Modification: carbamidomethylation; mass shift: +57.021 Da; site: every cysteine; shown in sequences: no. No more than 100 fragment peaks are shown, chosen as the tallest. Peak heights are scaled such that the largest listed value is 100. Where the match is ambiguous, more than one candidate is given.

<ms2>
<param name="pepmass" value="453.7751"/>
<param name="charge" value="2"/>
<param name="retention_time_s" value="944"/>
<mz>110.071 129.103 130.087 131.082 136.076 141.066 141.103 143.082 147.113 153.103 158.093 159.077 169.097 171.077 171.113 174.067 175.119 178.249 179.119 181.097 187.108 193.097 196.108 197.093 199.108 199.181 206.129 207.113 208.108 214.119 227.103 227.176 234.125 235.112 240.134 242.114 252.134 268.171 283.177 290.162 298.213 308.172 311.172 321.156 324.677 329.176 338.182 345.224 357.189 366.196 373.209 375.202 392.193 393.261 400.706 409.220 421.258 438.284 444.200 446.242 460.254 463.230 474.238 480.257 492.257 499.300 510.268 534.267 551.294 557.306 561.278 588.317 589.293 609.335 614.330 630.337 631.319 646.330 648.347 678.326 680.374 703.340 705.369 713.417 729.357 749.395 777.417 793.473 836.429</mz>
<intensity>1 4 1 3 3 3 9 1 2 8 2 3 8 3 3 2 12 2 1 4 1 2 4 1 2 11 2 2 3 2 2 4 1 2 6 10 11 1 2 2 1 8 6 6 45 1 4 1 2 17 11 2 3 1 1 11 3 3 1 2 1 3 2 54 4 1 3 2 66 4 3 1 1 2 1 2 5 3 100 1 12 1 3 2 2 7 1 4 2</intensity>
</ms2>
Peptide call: LLAVHPEK
P(correct): 0.90
Mods: none
Elemental formula: C42H71N11O11
Measured neutral mass: 905.536 Da
Order taken from the database: P6-E7
Peak identities: 110.071 -> immonium H; 129.103 -> y1-H2O; 130.087 -> y1-NH3; 147.113 -> y1; 199.181 -> a2; 227.176 -> b2; 298.213 -> b3; 373.209 -> y3; 492.257 -> y4-H2O; 510.268 -> y4; 609.335 -> y5; 680.374 -> y6
Another precursor seems to contribute: ASTPAAAYR (2+, m/z 454.24): 159.077 -> b2; 175.119 -> y1; 338.182 -> y2; 409.220 -> y3; 480.257 -> y4; 551.294 -> y5; 648.347 -> y6; 749.395 -> y7; 836.429 -> y8

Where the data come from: Species sampled: Moorella thermoacetica ATCC 39073. Sample details: strain: ATCC 39073. Protein cleavage by trypsin. How were the spectra acquired? On Orbitrap Fusion Lumos, using HCD.